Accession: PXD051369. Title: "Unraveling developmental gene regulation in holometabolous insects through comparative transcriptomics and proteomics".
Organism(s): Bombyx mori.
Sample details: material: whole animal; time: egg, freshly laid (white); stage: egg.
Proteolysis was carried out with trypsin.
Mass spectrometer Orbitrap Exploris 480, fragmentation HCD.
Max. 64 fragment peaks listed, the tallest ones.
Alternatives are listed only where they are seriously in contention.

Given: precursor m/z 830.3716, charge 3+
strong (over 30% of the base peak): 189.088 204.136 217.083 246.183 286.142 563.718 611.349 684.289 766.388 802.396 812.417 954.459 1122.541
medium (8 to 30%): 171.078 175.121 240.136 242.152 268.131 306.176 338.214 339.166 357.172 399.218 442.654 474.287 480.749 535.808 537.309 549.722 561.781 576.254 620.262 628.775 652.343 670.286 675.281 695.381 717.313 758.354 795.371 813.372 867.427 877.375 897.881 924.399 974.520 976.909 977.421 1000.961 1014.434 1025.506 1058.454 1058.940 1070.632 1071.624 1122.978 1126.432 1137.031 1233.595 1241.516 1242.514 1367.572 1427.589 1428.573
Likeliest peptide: SESGQDLEIEIQPASGDSAYQVK, carrying a calcium ion in place of two protons (+37.947 Da) at an undetermined site
Estimated probability: 0.90
Next best: none in contention
Observed mass: 2488.093 Da
Fragment assignments: {"189.088": "a2", "217.083": "b2", "246.183": "y2", "537.309": "y4", "561.781": "y11(2+)", "695.381": "y6", "717.313": "b7", "758.354": "y21(3+)", "867.427": "y8", "954.459": "y9", "1000.961": "y18(2+)", "1025.506": "y10", "1122.541": "y11", "1126.432": "b10", "1137.031": "y21(2+)", "1233.595": "y12-NH3", "1367.572": "b12"}